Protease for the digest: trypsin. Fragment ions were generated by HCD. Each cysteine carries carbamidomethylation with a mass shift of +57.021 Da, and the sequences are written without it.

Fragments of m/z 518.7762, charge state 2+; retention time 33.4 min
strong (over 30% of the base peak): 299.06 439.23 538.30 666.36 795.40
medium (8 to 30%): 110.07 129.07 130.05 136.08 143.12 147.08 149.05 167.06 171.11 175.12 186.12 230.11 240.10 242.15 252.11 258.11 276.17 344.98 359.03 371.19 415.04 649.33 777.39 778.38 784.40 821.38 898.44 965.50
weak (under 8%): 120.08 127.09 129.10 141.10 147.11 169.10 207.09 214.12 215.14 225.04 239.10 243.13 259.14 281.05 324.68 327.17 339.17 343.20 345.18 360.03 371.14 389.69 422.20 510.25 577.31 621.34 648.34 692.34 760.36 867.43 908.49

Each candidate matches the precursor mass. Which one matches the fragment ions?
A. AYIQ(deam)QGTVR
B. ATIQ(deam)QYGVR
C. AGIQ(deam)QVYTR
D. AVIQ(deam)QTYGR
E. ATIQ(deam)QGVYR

C. Matched b and y ions per candidate: 3 for A, 2 for B, 11 for C, 3 for D and 2 for E.

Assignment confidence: secure, 99%
Ions assigned: {"129.07": "b2", "136.08": "immonium Y", "143.12": "int(GI-CO)", "171.11": "int(GI)", "175.12": "y1", "215.14": "int(IQ(deam)-CO)", "230.11": "int(Q(deam)Q-CO)", "242.15": "b3", "243.13": "int(IQ(deam))", "258.11": "int(Q(deam)Q)", "259.14": "y2-NH3", "276.17": "y2", "324.68": "y5-H2O++", "343.20": "a4", "371.19": "b4", "389.69": "y6-NH3++", "422.20": "y3-NH3", "439.23": "y3", "538.30": "y4", "648.34": "y5-H2O", "649.33": "y5-NH3", "666.36": "y5", "777.39": "y6-H2O", "778.38": "y6-NH3", "795.40": "y6", "908.49": "y7", "965.50": "y8"}